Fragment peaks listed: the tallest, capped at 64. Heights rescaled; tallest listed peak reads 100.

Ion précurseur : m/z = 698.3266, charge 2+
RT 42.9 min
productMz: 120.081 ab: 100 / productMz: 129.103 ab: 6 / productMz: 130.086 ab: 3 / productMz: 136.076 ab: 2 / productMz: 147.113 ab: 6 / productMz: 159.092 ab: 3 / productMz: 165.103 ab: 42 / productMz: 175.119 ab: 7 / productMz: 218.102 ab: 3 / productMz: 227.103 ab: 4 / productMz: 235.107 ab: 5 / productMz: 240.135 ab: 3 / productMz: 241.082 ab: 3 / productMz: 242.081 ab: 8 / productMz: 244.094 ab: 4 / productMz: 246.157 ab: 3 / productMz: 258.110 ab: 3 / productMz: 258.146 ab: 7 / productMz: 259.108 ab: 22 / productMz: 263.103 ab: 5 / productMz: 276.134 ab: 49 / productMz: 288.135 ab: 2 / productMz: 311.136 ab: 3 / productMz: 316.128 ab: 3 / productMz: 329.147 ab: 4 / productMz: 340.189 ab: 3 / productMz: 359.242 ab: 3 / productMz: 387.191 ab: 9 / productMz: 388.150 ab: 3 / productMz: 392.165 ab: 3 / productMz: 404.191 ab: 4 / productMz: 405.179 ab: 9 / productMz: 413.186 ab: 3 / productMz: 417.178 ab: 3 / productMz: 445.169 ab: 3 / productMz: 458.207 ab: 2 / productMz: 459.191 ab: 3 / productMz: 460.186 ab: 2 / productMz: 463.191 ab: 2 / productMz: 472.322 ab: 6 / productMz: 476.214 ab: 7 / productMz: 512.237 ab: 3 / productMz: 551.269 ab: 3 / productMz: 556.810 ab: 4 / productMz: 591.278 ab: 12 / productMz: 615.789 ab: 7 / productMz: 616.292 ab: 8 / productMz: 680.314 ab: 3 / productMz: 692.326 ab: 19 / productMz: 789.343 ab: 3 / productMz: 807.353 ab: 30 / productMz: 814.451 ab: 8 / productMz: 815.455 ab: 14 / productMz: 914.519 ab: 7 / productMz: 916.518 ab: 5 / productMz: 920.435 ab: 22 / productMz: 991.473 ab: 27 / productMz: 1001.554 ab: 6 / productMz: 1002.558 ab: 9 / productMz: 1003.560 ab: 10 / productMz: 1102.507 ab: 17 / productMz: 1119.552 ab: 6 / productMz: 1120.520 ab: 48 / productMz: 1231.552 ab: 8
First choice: FQQ(+0.98)AIDTWEEK
Reliability: confident, 99%
PTMs: deamidation on Q3
Calculated monoisotopic mass: 1394.6354 Da
Explained intensity: 69%
Bonds covered: 7 of 10
Species: Homo sapiens
Precursor neutral mass: 1394.639 Da
Annotation:
imm(F): 120.081
b2: 276.134
y9: 1120.520
y6: 807.353
y8: 991.473
y7: 920.435
b2-NH3: 259.108
y5: 692.326
y9-H2O: 1102.507
y4: 591.278
b3: 405.179
y3-H2O: 387.191
y10-NH3: 1231.552
y10-H2O 2+ iso1: 616.292
y10-H2O 2+: 615.789
b4: 476.214
y2-H2O: 258.146
y1-H2O: 129.103
y1: 147.113
int QQ(+0.98)A: 329.147
int QQ(+0.98): 258.110
int TWE: 417.178
b4-NH3: 459.191
b3-NH3: 388.150
int WE: 316.128
y6-H2O: 789.343
y1-NH3: 130.086
imm(W): 159.092
int WEE: 445.169
b4-H2O: 458.207
int TW: 288.135

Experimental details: Organism of origin: Homo sapiens. Digestion of the proteins employed trypsin. Peptide fragmentation: HCD.